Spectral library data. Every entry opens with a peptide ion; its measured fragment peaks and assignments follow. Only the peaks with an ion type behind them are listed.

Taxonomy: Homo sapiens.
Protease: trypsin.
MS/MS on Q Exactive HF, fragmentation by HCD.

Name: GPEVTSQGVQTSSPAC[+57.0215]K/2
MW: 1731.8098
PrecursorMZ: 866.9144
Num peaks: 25
127.0866 41 a(2)
129.1025 9 y(1)-H2O
147.1131 11 y(1)
155.0816 57 b(2)
173.1289 14 int VT-CO
201.1238 10 int VT
227.1028 15 int PE
256.1292 15 a(3)
284.1243 100 b(3)
307.1432 39 y(2)
326.1703 15 int PEV
355.1967 37 a(4)
383.1928 33 b(4)
475.2332 92 y(4)
484.2375 10 b(5)
562.2588 15 y(5)
649.2940 34 y(6)
750.3473 34 y(7)
861.3731 11 y(8)-NH3
878.4020 14 y(8)
1034.4951 69 y(10)
1162.5367 14 y(11)
1249.5763 50 y(12)
1350.6298 78 y(13)
1449.6840 11 y(14)
Reliability: almost certain

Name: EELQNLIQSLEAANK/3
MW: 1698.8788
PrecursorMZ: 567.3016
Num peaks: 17
129.1022 73 y(1)-H2O
244.1306 17 y(2)-NH3
259.0918 29 b(2)
261.1562 83 y(2)
332.1938 54 y(3)
403.2306 71 y(4)
482.2277 18 b(4)-H2O
483.2009 17 b(4)-NH3
532.2712 63 y(5)
614.2756 55 b(5)
709.3489 47 b(6)-H2O
710.3399 45 b(6)-NH3
727.3580 67 b(6)
732.3927 100 y(7)
842.4409 17 y(8)-H2O
843.4141 65 y(8)-NH3
860.4504 79 y(8)
Reliability: almost certain